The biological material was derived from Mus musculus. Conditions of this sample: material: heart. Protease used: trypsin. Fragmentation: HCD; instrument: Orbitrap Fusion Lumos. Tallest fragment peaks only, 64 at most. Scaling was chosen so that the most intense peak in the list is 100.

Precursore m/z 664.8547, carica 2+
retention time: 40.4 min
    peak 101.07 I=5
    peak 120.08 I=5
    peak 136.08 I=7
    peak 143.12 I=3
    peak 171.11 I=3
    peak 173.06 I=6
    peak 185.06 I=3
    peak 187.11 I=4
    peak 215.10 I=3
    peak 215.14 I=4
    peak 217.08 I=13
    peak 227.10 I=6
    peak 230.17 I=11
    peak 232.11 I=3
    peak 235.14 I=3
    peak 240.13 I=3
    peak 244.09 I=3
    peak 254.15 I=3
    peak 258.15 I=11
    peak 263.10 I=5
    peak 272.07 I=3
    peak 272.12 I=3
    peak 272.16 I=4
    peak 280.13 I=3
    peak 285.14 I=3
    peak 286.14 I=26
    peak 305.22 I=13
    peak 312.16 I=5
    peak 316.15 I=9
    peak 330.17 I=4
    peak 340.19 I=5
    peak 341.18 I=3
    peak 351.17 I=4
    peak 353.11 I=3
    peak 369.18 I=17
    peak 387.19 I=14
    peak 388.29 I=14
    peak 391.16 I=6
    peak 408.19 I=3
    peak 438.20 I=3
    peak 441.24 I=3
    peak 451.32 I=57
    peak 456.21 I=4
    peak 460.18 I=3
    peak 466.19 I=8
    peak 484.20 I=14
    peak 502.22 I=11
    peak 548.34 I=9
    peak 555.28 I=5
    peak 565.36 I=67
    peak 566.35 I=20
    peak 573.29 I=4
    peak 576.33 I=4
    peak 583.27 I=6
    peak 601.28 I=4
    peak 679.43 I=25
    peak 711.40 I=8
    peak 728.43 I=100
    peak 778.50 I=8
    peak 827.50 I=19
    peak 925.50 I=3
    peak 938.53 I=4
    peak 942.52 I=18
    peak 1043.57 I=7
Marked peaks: 136.08: Y immonium; 143.12: internal-GL-CO; 171.11: internal-GL; 173.06: b2+; 187.11: internal-DV-CO; 215.10: internal-DV; 215.14: internal-LT; 217.08: internal-TD; 254.15: internal-GLT-H2O; 258.15: a3+; 272.16: internal-GLT; 286.14: b3+; 305.22: tag ion; 312.16: internal-LTD-H2O; 316.15: internal-TDV; 330.17: internal-LTD; 369.18: b4-H2O+; 387.19: b4+; 451.32: y1+; 484.20: b5-H2O+; 502.22: b5+; 548.34: y2-NH3+; 565.36: y2+; 573.29: a6+; 583.27: b6-H2O+; 601.28: b6+; 711.40: y3-NH3+; 728.43: y3+; 827.50: y4+; 925.50: y5-NH3+; 942.52: y5+; 1043.57: y6+
Best hit: DGLTDVYNK(tmtpro) (99%)
Mods: a TMTpro tag on K9; Formula: C52[13C]7H94N12[15N]2O20; Calculated monoisotopic mass: 1327.6944 Da; Share of listed intensity explained: 72%; Cleavages seen: 7 of 8; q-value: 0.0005; Source protein: Acetyl-CoA acetyltransferase, mitochondrial (Acat1, Q8QZT1); Taxon: Mus musculus; Measured neutral mass: 1327.695 Da; Residues whose order the peaks leave open: D1-G2